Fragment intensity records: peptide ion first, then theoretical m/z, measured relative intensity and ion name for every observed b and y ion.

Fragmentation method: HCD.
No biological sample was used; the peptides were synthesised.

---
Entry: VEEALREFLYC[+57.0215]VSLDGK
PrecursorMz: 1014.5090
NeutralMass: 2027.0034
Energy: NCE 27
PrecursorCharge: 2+
MZ: [204.13, 319.16, 519.28, 778.38, 835.93, 900.45, 941.44, 1087.58, 1250.64, 1509.74, 1824.88]
h: [100, 50, 75, 50, 25, 50, 25, 50, 75, 50, 75]
ann: ["y2", "y3", "y5", "y7", "y14(2+)", "y15(2+)", "y8", "b9", "b10", "b12", "b15"]

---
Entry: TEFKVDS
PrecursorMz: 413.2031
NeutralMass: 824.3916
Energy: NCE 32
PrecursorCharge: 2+
MZ: [106.05, 221.08, 231.10, 320.15, 448.24, 595.31, 605.33, 720.36, 724.35]
h: [35, 25, 75, 8, 50, 100, 5, 5, 20]
ann: ["y1", "y2", "b2", "y3", "y4", "y5", "b5", "b6", "y6"]

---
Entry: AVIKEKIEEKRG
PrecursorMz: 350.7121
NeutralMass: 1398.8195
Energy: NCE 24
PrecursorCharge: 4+
MZ: [171.11, 245.14, 360.24, 366.21, 372.88, 410.58, 430.25, 443.60, 489.28, 494.77, 558.82, 615.36, 618.32, 731.40, 859.50, 988.54]
h: [6, 3, 3, 2, 7, 100, 4, 34, 3, 22, 49, 5, 4, 3, 1, 1]
ann: ["b2", "y4(2+)", "y3", "y6(2+)", "y9(3+)", "y10(3+)", "y7(2+)", "y11(3+)", "y4", "y8(2+)", "y9(2+)", "y10(2+)", "y5", "y6", "y7", "y8"]

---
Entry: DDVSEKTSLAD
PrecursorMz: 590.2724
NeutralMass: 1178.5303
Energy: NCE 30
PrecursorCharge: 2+
MZ: [134.04, 205.08, 231.06, 330.13, 417.16, 425.71, 506.25, 532.76, 634.34, 763.38, 775.35, 850.42, 862.38, 949.48, 975.46]
h: [35, 57, 54, 30, 9, 4, 4, 4, 18, 22, 13, 100, 22, 15, 24]
ann: ["y1", "y2", "b2", "b3", "b4", "y8(2+)", "y5", "y10(2+)", "y6", "y7", "b7", "y8", "b8", "y9", "b9"]

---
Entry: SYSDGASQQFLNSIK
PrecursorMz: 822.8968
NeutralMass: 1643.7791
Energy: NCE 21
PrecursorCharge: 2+
MZ: [147.11, 251.10, 260.20, 338.13, 347.23, 453.16, 461.27, 510.18, 532.79, 574.36, 581.22, 596.82, 654.33, 668.25, 697.85, 721.42, 779.38, 796.31, 849.48, 924.37, 977.54, 1064.57, 1071.44, 1135.61, 1184.52, 1192.63, 1298.56, 1307.66, 1385.60, 1394.69, 1498.68]
h: [21, 31, 7, 15, 24, 17, 35, 6, 2, 20, 26, 4, 15, 10, 100, 30, 5, 7, 32, 13, 27, 82, 9, 14, 13, 25, 8, 19, 3, 25, 8]
ann: ["y1", "b2", "y2", "b3", "y3", "b4", "y4", "b5", "y9(2+)", "y5", "b6", "y11(2+)", "y12(2+)", "b7", "y13(2+)", "y6", "y14(2+)", "b8", "y7", "b9", "y8", "y9", "b10", "y10", "b11", "y11", "b12", "y12", "b13", "y13", "b14"]

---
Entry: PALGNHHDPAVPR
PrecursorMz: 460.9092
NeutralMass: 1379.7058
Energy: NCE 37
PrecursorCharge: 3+
MZ: [169.10, 175.12, 270.17, 272.17, 371.24, 396.21, 421.70, 442.28, 464.74, 539.33, 550.27, 590.30, 606.82, 642.33, 654.36, 791.42, 842.39, 928.47]
h: [18, 7, 1, 13, 3, 4, 2, 4, 3, 100, 3, 3, 2, 3, 9, 9, 1, 1]
ann: ["b2", "y1", "y5(2+)", "y2", "y3", "y7(2+)", "b8(2+)", "y4", "y8(2+)", "y5", "y10(2+)", "b6", "y11(2+)", "y12(2+)", "y6", "y7", "b8", "y8"]

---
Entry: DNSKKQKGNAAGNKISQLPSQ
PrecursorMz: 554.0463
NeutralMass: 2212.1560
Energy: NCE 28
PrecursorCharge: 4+
MZ: [147.08, 230.08, 234.11, 331.16, 415.23, 443.74, 444.25, 481.26, 500.76, 518.95, 536.28, 547.96, 571.81, 572.30, 573.30, 590.33, 590.65, 600.31, 607.33, 628.34, 657.33, 660.69, 689.70, 721.38, 777.92, 821.44, 885.47, 886.47, 942.01]
h: [62, 3, 25, 52, 4, 1, 4, 2, 2, 7, 9, 5, 9, 5, 5, 2, 25, 3, 3, 100, 10, 23, 62, 15, 13, 3, 8, 4, 11]
ann: ["y1", "b2", "y2", "y3", "b7(2+)", "b8(2+)", "y4", "b14(3+)", "b9(2+)", "b15(3+)", "b10(2+)", "b16(3+)", "y11(2+)", "y5", "b5", "y17(3+)", "b17(3+)", "b12(2+)", "y12(2+)", "b18(3+)", "b13(2+)", "b19(3+)", "b20(3+)", "b14(2+)", "b15(2+)", "b16(2+)", "b17(2+)", "b8", "b18(2+)"]

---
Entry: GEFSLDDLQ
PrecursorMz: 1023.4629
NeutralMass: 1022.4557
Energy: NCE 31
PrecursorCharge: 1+
MZ: [147.08, 187.07, 260.16, 334.14, 421.17, 490.21, 534.26, 649.28, 764.31, 877.39]
h: [100, 74, 61, 78, 83, 18, 33, 38, 37, 18]
ann: ["y1", "b2", "y2", "b3", "b4", "y4", "b5", "b6", "b7", "b8"]